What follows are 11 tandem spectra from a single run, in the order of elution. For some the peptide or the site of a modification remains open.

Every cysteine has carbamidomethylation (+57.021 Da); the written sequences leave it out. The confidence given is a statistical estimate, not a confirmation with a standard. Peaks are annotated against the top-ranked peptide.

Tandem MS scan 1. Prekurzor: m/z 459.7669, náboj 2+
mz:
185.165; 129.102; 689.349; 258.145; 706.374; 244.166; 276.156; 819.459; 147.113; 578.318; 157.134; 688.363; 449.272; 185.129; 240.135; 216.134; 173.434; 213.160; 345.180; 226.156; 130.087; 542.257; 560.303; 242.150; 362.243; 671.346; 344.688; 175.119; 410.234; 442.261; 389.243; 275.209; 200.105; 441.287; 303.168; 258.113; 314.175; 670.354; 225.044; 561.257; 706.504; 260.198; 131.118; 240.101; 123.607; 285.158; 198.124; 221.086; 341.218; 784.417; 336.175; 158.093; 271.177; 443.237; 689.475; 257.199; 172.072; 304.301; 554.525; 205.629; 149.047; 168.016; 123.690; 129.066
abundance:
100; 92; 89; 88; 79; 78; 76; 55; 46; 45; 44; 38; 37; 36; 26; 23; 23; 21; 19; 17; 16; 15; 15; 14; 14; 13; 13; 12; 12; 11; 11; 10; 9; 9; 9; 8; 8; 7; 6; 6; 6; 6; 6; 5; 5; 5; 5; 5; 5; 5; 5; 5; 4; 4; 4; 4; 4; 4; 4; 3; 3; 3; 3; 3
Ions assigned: 147.113 y(1) +K | 275.209 y(2) +K | 362.243 y(3) +S | 449.272 y(4) +S | 578.318 y(5) +E | 706.374 y(6) +Q | 819.459 y(7) +L | 410.234 y(7)++ | 213.160 b(2) +VL | 341.218 b(3) +Q | 129.102 y(1)-H2O | 130.087 y(1)-NH3 | 257.199 y(2)-H2O | 216.134 y(4)-H2O++ | 560.303 y(5)-H2O | 688.363 y(6)-H2O | 689.349 y(6)-NH3 | 344.688 y(6)-H2O++ | 345.180 y(6)-NH3++ | 185.165 a(2) | 242.150 int(LQ) | 285.158 int(SSK-H2O) | 303.168 int(SSK)
Leading candidate: VLQESSKK
Posterior probability: 0.99
Error: +1.1 ppm | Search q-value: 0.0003

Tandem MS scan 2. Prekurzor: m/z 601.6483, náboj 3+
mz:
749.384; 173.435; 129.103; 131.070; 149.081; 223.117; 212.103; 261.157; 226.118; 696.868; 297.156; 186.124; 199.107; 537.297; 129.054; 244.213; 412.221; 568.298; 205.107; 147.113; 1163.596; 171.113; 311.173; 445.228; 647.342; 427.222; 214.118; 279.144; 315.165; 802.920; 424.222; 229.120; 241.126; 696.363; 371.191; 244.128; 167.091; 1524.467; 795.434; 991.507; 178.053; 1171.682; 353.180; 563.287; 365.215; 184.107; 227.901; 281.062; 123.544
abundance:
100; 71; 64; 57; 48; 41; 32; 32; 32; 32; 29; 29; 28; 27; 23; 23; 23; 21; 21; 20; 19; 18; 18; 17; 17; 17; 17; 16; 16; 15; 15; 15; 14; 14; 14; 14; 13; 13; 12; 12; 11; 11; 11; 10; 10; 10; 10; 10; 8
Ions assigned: 147.113 y(1) +K | 261.157 y(2) +N | 424.222 y(3) +Y | 537.297 y(4) +L | 749.384 y(6) +PD | 991.507 y(8) +NK | 1163.596 y(10) +AT | 696.363 y(12)++ +VE | 802.920 y(14)++ +NV | 199.107 b(2) +TP | 412.221 b(4) +NV | 129.103 y(1)-H2O | 244.128 y(2)-NH3 | 171.113 a(2) | 311.173 int(PNV)
Leading candidate: TPNVVEATNKPDLYNK
Posterior probability: 0.99
Error: +1.1 ppm | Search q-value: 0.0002

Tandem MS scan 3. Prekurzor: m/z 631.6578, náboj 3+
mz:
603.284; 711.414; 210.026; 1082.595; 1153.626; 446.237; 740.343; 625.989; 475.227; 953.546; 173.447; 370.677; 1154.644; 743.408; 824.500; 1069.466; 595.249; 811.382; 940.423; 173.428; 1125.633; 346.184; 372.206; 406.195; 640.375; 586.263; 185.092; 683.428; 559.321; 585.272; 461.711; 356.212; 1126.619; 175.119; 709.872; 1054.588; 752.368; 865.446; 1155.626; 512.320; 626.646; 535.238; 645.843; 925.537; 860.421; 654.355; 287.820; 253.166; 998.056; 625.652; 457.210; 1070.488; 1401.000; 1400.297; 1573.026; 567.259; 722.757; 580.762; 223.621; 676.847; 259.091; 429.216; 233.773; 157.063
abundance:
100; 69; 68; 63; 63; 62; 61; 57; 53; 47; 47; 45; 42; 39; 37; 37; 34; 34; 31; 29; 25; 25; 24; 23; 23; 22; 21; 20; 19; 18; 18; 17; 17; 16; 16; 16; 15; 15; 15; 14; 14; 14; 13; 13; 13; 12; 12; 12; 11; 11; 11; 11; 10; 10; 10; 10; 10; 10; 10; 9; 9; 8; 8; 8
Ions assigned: 175.119 y(1) +R | 346.184 y(3) +GN | 475.227 y(4) +E | 603.284 y(5) +Q | 740.343 y(6) +H | 370.677 y(6)++ | 811.382 y(7) +A | 406.195 y(7)++ | 940.423 y(8) +E | 1069.466 y(9) +E | 535.238 y(9)++ | 512.320 b(4) | 640.375 b(5) +Q | 711.414 b(6) +A | 356.212 b(6)++ | 824.500 b(7) +L | 953.546 b(8) +E | 1082.595 b(9) +E | 1153.626 b(10) +A | 645.843 b(11)++ +H | 709.872 b(12)++ +Q | 457.210 y(4)-H2O | 585.272 y(5)-H2O | 586.263 y(5)-NH3 | 461.711 y(8)-H2O++ | 253.166 b(2)-NH3 | 1054.588 a(9) | 1125.633 a(10) | 625.652 p-H2O+++ | 625.989 p-NH3+++ | 259.091 int(EE)
Leading candidate: LRLEQALEEAHQEGNR
Posterior probability: 0.99
Error: +0.8 ppm | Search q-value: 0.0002

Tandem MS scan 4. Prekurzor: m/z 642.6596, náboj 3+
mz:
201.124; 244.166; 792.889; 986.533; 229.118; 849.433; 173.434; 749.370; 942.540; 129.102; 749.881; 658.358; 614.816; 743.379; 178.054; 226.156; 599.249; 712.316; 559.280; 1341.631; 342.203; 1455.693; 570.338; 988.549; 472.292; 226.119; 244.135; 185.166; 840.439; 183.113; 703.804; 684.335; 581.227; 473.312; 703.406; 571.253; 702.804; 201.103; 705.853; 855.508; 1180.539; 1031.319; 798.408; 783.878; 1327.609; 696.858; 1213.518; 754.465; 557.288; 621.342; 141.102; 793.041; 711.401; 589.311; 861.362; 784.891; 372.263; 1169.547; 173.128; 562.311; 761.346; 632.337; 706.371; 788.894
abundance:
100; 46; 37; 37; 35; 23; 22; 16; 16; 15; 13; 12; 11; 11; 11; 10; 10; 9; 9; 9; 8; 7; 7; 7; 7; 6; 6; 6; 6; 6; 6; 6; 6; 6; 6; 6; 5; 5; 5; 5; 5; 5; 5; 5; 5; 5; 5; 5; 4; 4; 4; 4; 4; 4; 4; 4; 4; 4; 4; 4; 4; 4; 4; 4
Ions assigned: 244.166 y(2) +PK | 372.263 y(3) +K | 473.312 y(4) +T | 703.406 y(6) +TE | 986.533 y(8) +PW | 705.853 y(12)++ | 749.370 y(13)++ +S | 792.889 y(14)++ +S | 849.433 y(15)++ +L | 229.118 b(2) +DL | 342.203 b(3) +L | 129.102 y(1)-H2O | 226.156 y(2)-H2O | 632.337 y(11)-H2O++ | 696.858 y(12)-H2O++ | 783.878 y(14)-H2O++ | 840.439 y(15)-H2O++ | 201.124 a(2) | 743.379 int(PWTETK)
Leading candidate: DLLSSEGTHPWTETKPK
Posterior probability: 0.99
Error: +2.0 ppm | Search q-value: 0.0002

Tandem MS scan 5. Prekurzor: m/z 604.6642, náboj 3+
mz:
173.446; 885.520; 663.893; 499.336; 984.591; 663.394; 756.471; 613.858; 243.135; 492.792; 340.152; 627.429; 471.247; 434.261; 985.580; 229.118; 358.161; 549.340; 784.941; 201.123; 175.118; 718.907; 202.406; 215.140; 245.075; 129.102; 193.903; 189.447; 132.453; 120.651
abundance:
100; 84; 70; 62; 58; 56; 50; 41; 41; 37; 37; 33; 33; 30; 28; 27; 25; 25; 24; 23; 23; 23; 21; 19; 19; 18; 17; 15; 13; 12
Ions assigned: 175.118 y(1) +R | 499.336 y(4) +PVK | 627.429 y(5) +K | 756.471 y(6) +E | 885.520 y(7) +E | 984.591 y(8) +V | 492.792 y(8)++ | 549.340 y(9)++ +L | 613.858 y(10)++ +E | 663.394 y(11)++ +V | 245.075 b(2) +ED | 358.161 b(3) +L | 434.261 y(7)-H2O++ | 718.907 y(12)-H2O++ | 340.152 b(3)-H2O | 201.123 int(DL-CO) | 215.140 int(LE-CO) | 229.118 int(DL) | 243.135 int(LE) | 471.247 int(LEVE) | 663.893 y(11)++ iso1
Leading candidate: EDLEVELVEEKPVKR
Posterior probability: 0.99
Error: +1.7 ppm | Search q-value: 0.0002

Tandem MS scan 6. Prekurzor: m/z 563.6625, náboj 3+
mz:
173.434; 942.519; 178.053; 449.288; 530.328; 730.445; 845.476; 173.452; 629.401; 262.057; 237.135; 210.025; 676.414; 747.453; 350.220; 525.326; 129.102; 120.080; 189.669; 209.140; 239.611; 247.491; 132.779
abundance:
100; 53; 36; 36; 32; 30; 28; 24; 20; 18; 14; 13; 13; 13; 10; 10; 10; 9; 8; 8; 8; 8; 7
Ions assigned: 530.328 y(4) | 629.401 y(5) +V | 730.445 y(6) +T | 845.476 y(7) +D | 942.519 y(8) +P | 237.135 b(2) +HV | 350.220 b(3) +I | 449.288 b(4) +V | 676.414 b(6) +LN | 747.453 b(7) +A | 209.140 a(2)
Leading candidate: HVIVLNAPDTVLIER
Posterior probability: 0.99
Error: +2.1 ppm | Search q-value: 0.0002

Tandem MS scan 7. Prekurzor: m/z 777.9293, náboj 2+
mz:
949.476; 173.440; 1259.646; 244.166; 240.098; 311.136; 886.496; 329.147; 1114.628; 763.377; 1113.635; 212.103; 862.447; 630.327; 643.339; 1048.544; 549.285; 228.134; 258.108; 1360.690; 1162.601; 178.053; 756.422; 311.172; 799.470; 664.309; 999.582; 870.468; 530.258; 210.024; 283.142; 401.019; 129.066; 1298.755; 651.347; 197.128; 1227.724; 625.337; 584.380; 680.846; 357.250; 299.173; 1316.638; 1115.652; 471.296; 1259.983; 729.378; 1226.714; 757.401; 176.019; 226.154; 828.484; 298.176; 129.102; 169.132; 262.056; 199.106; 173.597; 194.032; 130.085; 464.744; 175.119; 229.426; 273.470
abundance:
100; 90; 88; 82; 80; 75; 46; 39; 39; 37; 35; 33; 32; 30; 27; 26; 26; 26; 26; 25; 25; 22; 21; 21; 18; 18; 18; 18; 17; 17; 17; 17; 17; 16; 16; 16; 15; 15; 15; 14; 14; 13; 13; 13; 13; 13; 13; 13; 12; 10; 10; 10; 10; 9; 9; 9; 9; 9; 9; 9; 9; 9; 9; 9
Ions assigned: 244.166 y(2) +PK | 357.250 y(3) +I | 471.296 y(4) +N | 584.380 y(5) +L | 799.470 y(7) +SQ | 886.496 y(8) +S | 999.582 y(9) +L | 1113.635 y(10) +N | 1226.714 y(11) +L | 258.108 b(2) +EQ | 329.147 b(3) +A | 129.102 y(1)-H2O | 130.085 y(1)-NH3 | 226.154 y(2)-H2O | 240.098 b(2)-H2O | 311.136 b(3)-H2O | 651.347 b(6)-H2O | 299.173 int(ALN) | 1114.628 y(10) iso1 | 1227.724 y(11) iso1
Leading candidate: EQALNLSSQLNIPK
Posterior probability: 0.99
Error: +1.8 ppm | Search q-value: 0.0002
Looks chimeric with: VPTPNVSVVDLTCR, 2+, precursor 778.91. Ions: 175.119 y(1) | 197.128 b(2) | 298.176 b(3) | 549.285 y(4) | 664.309 y(5) | 763.377 y(6) | 862.447 y(7) | 949.476 y(8) | 1048.544 y(9) | 1259.646 y(11) | 1360.690 y(12)

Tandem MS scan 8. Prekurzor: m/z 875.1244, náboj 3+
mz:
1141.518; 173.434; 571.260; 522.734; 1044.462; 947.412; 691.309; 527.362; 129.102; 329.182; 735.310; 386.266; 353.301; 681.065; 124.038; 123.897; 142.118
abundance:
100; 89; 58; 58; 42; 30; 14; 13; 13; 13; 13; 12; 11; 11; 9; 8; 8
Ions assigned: 947.412 y(9) | 1044.462 y(10) +P | 522.734 y(10)++ | 1141.518 y(11) +P | 571.260 y(11)++ | 329.182 b(3) +SLQ
Leading candidate: SLQLLKPSNLSSLTPPPDSDSSPSR
Posterior probability: 0.60

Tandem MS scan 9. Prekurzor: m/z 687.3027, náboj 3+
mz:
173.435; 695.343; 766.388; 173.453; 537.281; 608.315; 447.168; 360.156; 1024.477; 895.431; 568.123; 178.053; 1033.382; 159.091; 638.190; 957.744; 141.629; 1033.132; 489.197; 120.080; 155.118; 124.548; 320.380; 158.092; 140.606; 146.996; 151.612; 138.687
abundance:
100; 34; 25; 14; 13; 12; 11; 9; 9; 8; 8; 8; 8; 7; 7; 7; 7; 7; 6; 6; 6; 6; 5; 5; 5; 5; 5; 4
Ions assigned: 537.281 y(4) | 608.315 y(5) +A | 766.388 y(7) +AS | 895.431 y(8) +E | 1024.477 y(9) +E | 158.092 y(1)-NH3 | 360.156 int(PFD) | 489.197 int(PFDE) | 120.080 immonium F | 159.091 immonium W
Leading candidate: VMWEMPFDEEASAQSFR
Posterior probability: 0.90
Error: +2.3 ppm | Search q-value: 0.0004

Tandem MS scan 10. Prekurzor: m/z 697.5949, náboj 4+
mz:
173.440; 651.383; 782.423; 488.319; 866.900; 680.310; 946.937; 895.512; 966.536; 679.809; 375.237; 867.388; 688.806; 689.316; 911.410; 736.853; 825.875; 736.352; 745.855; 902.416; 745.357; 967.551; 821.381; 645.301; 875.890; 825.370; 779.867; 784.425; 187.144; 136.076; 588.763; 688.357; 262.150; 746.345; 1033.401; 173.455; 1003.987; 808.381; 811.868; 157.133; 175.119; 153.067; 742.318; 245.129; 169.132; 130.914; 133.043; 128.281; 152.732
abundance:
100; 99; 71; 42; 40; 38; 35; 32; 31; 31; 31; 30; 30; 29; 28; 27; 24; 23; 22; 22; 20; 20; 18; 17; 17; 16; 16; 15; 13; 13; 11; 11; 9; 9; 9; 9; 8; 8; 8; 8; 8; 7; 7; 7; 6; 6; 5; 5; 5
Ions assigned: 175.119 y(1) +R | 262.150 y(2) +S | 375.237 y(3) +L | 488.319 y(4) +I | 651.383 y(5) +Y | 782.423 y(6) +M | 895.512 y(7) +L | 966.536 y(8) +A | 588.763 b(10)++ | 645.301 b(11)++ +L | 688.806 b(12)++ +S | 745.357 b(13)++ +L | 825.370 b(14)++ +C | 875.890 b(15)++ +T | 911.410 b(16)++ +A | 946.937 b(17)++ +A | 245.129 y(2)-NH3 | 679.809 b(12)-H2O++ | 680.310 b(12)-NH3++ | 736.352 b(13)-H2O++ | 736.853 b(13)-NH3++ | 866.900 b(15)-H2O++ | 867.388 b(15)-NH3++ | 902.416 b(16)-H2O++ | 187.144 a(2) | 133.043 immonium C(cam) | 136.076 immonium Y | 745.855 b(13)++ iso1 | 825.875 b(14)++ iso1
Leading candidate: TLDDSQHHQNLSLCTAALMYILSR
Posterior probability: 0.99
Error: +0.9 ppm | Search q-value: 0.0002

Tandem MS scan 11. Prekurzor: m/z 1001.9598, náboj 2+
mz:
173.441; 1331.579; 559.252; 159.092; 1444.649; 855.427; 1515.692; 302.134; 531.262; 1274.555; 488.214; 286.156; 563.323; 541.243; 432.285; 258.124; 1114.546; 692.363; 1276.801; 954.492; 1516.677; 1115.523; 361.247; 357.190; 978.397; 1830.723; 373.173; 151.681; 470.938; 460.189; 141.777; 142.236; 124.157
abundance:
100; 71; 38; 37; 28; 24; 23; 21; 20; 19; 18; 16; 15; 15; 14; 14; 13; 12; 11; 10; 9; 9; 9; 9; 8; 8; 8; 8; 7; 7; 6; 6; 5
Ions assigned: 361.247 y(3) +TLK | 432.285 y(4) +A | 563.323 y(5) +M | 692.363 y(6) +E | 855.427 y(7) +Y | 954.492 y(8) +V | 1274.555 y(10) +CC | 1331.579 y(11) +G | 1444.649 y(12) +L | 1515.692 y(13) +A | 302.134 b(3) +SDV | 488.214 b(4) +W | 559.252 b(5) +A | 541.243 b(5)-H2O | 258.124 int(WA) | 286.156 int(VW) | 357.190 int(VWA) | 159.092 immonium W
Leading candidate: SDVWALGCCVYEMATLK
Posterior probability: 0.99
Error: +2.6 ppm | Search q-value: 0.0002

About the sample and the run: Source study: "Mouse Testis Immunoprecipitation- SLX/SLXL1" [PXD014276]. The sample was obtained from Mus musculus. Immunoprecipitation of SLX/SLXL1 from mouse testis lysate followed by mass spectrometry. Testes from wild type, Slx knockout, Slxl1 knockout and double knockout males were compared to identify interacting proteins. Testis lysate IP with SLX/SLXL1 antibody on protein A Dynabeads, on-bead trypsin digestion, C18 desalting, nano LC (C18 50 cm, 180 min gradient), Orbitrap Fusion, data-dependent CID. Sample conditions: material: testis lysate; treatment: SLX/SLXL1 antibody immunoprecipitation. Enzyme: trypsin. Peptide fragmentation: HCD.